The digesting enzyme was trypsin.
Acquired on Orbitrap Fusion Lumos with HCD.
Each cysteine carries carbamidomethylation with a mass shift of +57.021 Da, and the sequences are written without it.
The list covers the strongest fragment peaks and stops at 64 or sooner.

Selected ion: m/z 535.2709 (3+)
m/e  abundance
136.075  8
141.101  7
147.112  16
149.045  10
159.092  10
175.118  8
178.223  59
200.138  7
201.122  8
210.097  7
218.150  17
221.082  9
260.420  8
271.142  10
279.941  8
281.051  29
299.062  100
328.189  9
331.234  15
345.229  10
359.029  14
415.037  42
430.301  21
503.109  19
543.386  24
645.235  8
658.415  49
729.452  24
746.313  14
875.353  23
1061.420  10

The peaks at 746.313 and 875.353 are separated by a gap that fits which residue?
Spacing 129.040 -> glutamate (E), residue mass 129.043.

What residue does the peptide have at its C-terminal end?
K = lysine.

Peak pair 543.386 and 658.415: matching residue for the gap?
The two peaks differ by 115.029; this matches aspartate (D), residue mass 115.027.

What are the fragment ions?
147.112 y(1), 159.092 Imm-W, 200.138 y(2)-H2O, 201.122 y(2)-NH3, 218.150 y(2), 328.189 int DLV, 331.234 y(3), 430.301 y(4), 543.386 y(5), 658.415 y(6), 729.452 y(7), 746.313 b(5), 875.353 b(6), 1061.420 b(8)

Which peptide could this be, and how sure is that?
WK[+114.0429]DSDEADLVLAK (high, 99%)

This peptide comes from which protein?
Chromobox protein homolog 3 (CBX3, Q13185), residues 142 to 154.

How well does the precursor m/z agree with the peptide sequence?
The calculated m/z is 535.2703, so the error is +1.2 ppm.

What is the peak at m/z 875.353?
The ion b(6) gives the peak at m/z 875.353; it corresponds to the first 6 residues (WKDSDE), charge 1+.

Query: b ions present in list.
b5, b6 and b8.